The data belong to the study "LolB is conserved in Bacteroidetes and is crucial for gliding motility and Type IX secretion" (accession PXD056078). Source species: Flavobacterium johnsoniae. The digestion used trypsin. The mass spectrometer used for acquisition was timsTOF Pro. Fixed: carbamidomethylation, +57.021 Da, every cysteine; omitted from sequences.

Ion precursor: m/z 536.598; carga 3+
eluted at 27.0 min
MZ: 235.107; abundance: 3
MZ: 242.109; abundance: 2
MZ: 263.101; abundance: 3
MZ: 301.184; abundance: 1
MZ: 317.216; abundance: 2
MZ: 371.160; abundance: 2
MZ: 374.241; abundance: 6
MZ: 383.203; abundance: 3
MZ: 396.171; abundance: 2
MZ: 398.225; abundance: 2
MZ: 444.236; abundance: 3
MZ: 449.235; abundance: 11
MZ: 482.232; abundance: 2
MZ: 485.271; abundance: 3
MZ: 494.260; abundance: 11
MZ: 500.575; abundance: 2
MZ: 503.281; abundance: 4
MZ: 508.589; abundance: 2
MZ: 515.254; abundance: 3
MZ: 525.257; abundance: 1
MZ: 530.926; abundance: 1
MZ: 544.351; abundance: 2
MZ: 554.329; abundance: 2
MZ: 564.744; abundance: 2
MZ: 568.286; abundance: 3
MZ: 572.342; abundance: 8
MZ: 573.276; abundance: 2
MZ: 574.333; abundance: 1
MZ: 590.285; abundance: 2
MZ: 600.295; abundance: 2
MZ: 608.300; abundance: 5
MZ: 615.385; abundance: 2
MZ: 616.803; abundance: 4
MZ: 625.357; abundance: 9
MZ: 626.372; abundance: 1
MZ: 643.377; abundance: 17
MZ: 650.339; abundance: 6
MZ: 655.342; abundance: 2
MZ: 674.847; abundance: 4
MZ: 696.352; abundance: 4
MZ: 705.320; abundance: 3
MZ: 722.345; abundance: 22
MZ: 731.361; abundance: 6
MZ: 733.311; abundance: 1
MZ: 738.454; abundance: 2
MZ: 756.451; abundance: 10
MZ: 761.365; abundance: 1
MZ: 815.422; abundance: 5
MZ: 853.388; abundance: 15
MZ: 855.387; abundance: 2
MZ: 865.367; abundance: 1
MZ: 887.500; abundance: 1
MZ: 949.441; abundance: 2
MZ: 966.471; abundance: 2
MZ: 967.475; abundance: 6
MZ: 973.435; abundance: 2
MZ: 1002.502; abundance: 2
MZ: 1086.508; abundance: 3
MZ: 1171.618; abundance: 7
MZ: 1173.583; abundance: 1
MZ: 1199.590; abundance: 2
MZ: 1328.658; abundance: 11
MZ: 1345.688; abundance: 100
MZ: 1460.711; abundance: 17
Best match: FDPERANQFEGGIK
Match probability: 0.90
Modifications: none
Explained intensity: 52%
Bonds covered: 6 of 13
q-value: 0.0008
Protein match: Iron complex outermembrane recepter protein (SAMN05444388_11291, A0A1M5TY00)
Measured neutral mass: 1606.772 Da
Stretches of unproven order: P3-Q8, G12-K14
Ion assignments: 1345.688 is y(12); 722.345 is b(13)-H2O 2+; 1460.711 is y(13); 449.235 is y(12) 3+; 1328.658 is y(12)-NH3; 374.241 is y(4); 650.339 is y(6); 503.281 is y(5); 263.101 is b(2); 235.107 is a(2); 568.286 is internal-PERAN; 485.271 is y(5)-H2O; 383.203 is internal-PER; 317.216 is y(3); 530.926 is p-NH3 3+
Probable second peptide in the scan: AKTASLAIMNNPSYK/3 at m/z 536.95, with 301.184 is b(3); 494.260 is y(4); 572.342 is b(6); 608.300 is y(5); 643.377 is b(7); 853.388 is y(7); 887.500 is b(9); 966.471 is y(8)